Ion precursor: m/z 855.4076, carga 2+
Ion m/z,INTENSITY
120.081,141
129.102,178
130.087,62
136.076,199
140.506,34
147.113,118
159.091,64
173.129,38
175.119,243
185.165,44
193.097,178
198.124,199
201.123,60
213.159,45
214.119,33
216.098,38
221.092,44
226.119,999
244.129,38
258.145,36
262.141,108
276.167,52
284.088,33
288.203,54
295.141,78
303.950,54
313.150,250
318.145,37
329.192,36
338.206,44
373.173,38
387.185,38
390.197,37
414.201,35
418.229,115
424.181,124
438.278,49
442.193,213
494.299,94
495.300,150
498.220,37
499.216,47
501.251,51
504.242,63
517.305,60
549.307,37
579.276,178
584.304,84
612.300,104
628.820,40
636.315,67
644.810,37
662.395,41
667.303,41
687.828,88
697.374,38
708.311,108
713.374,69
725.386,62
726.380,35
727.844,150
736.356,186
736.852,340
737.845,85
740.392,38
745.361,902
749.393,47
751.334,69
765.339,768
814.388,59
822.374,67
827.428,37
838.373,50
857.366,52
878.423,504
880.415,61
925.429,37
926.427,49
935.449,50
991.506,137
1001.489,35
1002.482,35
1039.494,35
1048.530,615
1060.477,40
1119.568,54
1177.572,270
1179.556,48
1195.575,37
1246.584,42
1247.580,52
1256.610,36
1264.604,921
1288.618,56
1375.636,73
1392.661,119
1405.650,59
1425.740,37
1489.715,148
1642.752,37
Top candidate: GYPQSEGLLGEC[+57.0215]MIR 0.99
Modified residues: carbamidomethylation on C12
Calculated mass: 1708.7913 Da
Precursor mass error: +5.5 ppm
Protein's organism: Homo sapiens
Neutral mass: 1708.801 Da
Order not shown by the fragments: G1-Y2, C12-M13
Ion assignments:
- imm Y, 136.08
- y1, 175.12
- a2, 193.10
- int. PQ-CO, 198.12
- int. QS, 216.10
- b2, 221.09
- int. PQ, 226.12
- y2, 288.20
- int. PQS-H2O, 295.14
- int. PQS, 313.15
- b3, 318.15
- int. SEGL, 387.19
- int. PQSE, 442.19
- int. PQSEG, 499.22
- y4, 579.28
- int. PQSEGL, 612.30
- y12-H2O^2+, 687.83
- y5, 708.31
- y13-H2O^2+, 736.36
- y13-NH3^2+, 736.85
- y13^2+, 745.36
- y6, 765.34
- y7, 878.42
- y8, 991.51
- b10, 1002.48
- y9, 1048.53
- y10, 1177.57
- y11-H2O, 1246.58
- y11-NH3, 1247.58
- y11, 1264.60
- y12-NH3, 1375.64
- y12, 1392.66
- y13, 1489.72

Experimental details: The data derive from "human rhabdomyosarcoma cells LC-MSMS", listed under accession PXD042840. In terms of species, the sample is from Homo sapiens. The sample: strain: RD cell line; EV-A71 strain H; material: cells; medium: DMEM with 2% FBS; treatment: EV-A71 infection + Pien Tze Huang; dose: 20 µg/mL Pien Tze Huang; MOI 0.01; time: 24 h. The proteins had been digested by trypsin. Fragmentation by HCD; spectra measured on Q Exactive HF.